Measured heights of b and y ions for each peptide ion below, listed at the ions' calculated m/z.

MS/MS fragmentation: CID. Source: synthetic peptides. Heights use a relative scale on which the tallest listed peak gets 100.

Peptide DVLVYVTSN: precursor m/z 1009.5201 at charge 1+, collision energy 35
321.140 2 y(3)
328.187 5 b(3)
420.209 4 y(4)
427.255 14 b(4)
583.272 24 y(5)
590.318 41 b(5)
682.341 9 y(6)
689.387 100 b(6)
790.435 77 b(7)
795.425 7 y(7)
877.467 63 b(8)
894.493 5 y(8)

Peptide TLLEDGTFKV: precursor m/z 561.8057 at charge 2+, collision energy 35
215.139 30 b(2)
246.181 5 y(2)
276.163 4 y(5) 2+
328.223 10 b(3)
393.250 4 y(3)
454.740 18 y(8) 2+
457.266 9 b(4)
494.297 10 y(4)
503.266 36 b(9) 2+
511.282 3 y(9) 2+
551.319 6 y(5)
572.293 3 b(5)
666.346 14 y(6)
730.362 4 b(7)
795.388 30 y(7)
877.430 26 b(8)
908.472 100 y(8)
1005.525 13 b(9)

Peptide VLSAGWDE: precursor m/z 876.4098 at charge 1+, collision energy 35
263.087 3 y(2)
371.229 2 b(4)
428.250 7 b(5)
449.167 12 y(3)
506.188 18 y(4)
577.225 39 y(5)
614.330 76 b(6)
664.257 100 y(6)
729.357 98 b(7)
777.341 5 y(7)

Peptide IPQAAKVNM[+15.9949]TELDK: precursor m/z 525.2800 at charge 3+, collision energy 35
375.224 17 y(3)
483.234 6 y(8) 2+
504.266 72 y(4)
582.800 11 y(10) 2+
600.308 11 b(11) 2+
605.314 6 y(5)
609.372 6 b(6)
618.319 39 y(11) 2+
682.348 100 y(12) 2+
714.364 28 b(13) 2+
730.874 44 y(13) 2+

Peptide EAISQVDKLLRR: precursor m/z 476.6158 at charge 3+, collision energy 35
175.119 27 y(1)
201.087 18 b(2)
343.245 64 y(5) 2+
400.759 27 y(6) 2+
401.203 18 b(4)
444.304 18 y(3)
450.293 64 y(7) 2+
492.772 18 b(9) 2+
514.322 36 y(8) 2+
549.314 18 b(10) 2+
557.388 100 y(4)
614.380 82 y(10) 2+
627.364 18 b(11) 2+
628.330 18 b(6)

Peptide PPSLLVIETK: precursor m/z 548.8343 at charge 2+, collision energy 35
195.113 9 b(2)
248.160 55 y(2)
282.145 7 b(3)
295.181 4 y(5) 2+
351.723 3 y(6) 2+
377.203 16 y(3)
395.229 12 b(4)
408.265 6 y(7) 2+
451.781 13 y(8) 2+
490.287 43 y(4)
500.308 97 y(9) 2+
508.313 24 b(5)
589.356 24 y(5)
607.381 22 b(6)
702.440 30 y(6)
720.465 21 b(7)
815.524 13 y(7)
849.508 91 b(8)
902.556 27 y(8)
950.556 100 b(9)
999.608 49 y(9)

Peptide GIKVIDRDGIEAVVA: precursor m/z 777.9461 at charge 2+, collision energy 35
398.276 2 b(4)
511.360 2 b(5)
534.314 3 b(10) 2+
598.835 11 b(11) 2+
626.387 5 b(6)
634.354 13 b(12) 2+
683.888 100 b(13) 2+
692.893 2 y(13) 2+
733.422 82 b(14) 2+
897.515 3 b(8)
929.505 5 y(9)
1044.532 2 y(10)
1067.621 4 b(10)
1157.616 2 y(11)
1196.663 3 b(11)
1256.684 2 y(12)
1267.700 1 b(12)
1366.769 1 b(13)

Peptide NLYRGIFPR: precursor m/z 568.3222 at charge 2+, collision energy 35
175.119 11 y(1)
228.134 9 b(2)
272.172 22 y(2)
359.206 2 b(6) 2+
373.227 7 y(6) 2+
391.198 11 b(3)
419.240 26 y(3)
432.740 2 b(7) 2+
454.759 9 y(7) 2+
481.266 2 b(8) 2+
511.301 11 y(8) 2+
532.324 9 y(4)
547.299 33 b(4)
589.346 70 y(5)
604.320 7 b(5)
717.404 26 b(6)
745.447 2 y(6)
864.473 100 b(7)
908.510 2 y(7)
961.525 22 b(8)

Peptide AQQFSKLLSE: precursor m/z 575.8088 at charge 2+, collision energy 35
200.103 10 b(2)
235.092 42 y(2)
328.162 8 b(3)
348.177 6 y(3)
402.224 2 b(7) 2+
458.766 11 b(8) 2+
461.261 6 y(4)
475.230 11 b(4)
476.261 17 y(8) 2+
502.282 23 b(9) 2+
540.290 12 y(9) 2+
562.262 7 b(5)
589.356 7 y(5)
676.388 19 y(6)
690.357 7 b(6)
803.441 18 b(7)
823.456 30 y(7)
916.525 100 b(8)
951.515 42 y(8)
1003.557 18 b(9)

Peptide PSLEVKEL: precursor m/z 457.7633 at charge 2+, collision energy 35
132.102 4 y(1)
185.092 26 b(2)
261.145 6 y(2)
298.176 7 b(3)
327.695 6 b(6) 2+
365.721 8 y(6) 2+
389.239 16 y(3)
392.216 100 b(7) 2+
409.237 8 y(7) 2+
427.219 52 b(4)
488.308 52 y(4)
526.287 37 b(5)
617.350 30 y(5)
654.382 31 b(6)
730.435 55 y(6)
783.425 35 b(7)
817.467 40 y(7)

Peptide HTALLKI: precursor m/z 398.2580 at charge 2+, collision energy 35
132.102 12 y(1)
239.114 20 b(2)
260.197 18 y(2)
310.151 4 b(3)
332.711 32 b(6) 2+
373.281 4 y(3)
423.235 15 b(4)
486.365 2 y(4)
536.319 100 b(5)
557.402 27 y(5)
658.450 19 y(6)
664.414 29 b(6)

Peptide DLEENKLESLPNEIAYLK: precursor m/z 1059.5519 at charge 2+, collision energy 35
358.161 2 b(3)
423.260 5 y(3)
487.203 2 b(4)
494.297 9 y(4)
601.246 4 b(5)
607.381 7 y(5)
729.341 4 b(6)
736.424 3 y(6)
756.365 4 b(13) 2+
759.432 4 y(13) 2+
812.907 2 b(14) 2+
816.454 10 y(14) 2+
842.425 22 b(7)
848.425 2 b(15) 2+
850.467 3 y(7)
880.975 9 y(15) 2+
929.957 4 b(16) 2+
945.496 5 y(16) 2+
947.520 100 y(8)
971.468 22 b(8)
986.499 2 b(17) 2+
1002.038 34 y(17) 2+
1060.604 1 y(9)
1147.636 48 y(10)
1171.584 27 b(10)
1268.637 2 b(11)
1276.678 49 y(11)
1382.680 1 b(12)
1389.762 44 y(12)
1511.722 3 b(13)
1517.857 7 y(13)
1624.807 4 b(14)
1631.900 3 y(14)
1695.844 4 b(15)
1858.907 3 b(16)
1971.991 2 b(17)

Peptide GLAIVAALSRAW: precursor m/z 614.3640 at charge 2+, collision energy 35
205.097 33 y(1)
242.150 2 b(3)
276.134 27 y(2)
355.234 4 b(4)
432.235 35 y(3)
454.302 13 b(5)
476.801 23 b(10) 2+
493.793 2 y(9) 2+
512.319 87 b(11) 2+
519.267 37 y(4)
525.340 15 b(6)
529.311 2 y(10) 2+
585.853 27 y(11) 2+
596.377 42 b(7)
632.352 23 y(5)
703.389 27 y(6)
709.461 23 b(8)
774.426 37 y(7)
796.493 17 b(9)
873.494 4 y(8)
952.594 65 b(10)
1023.631 100 b(11)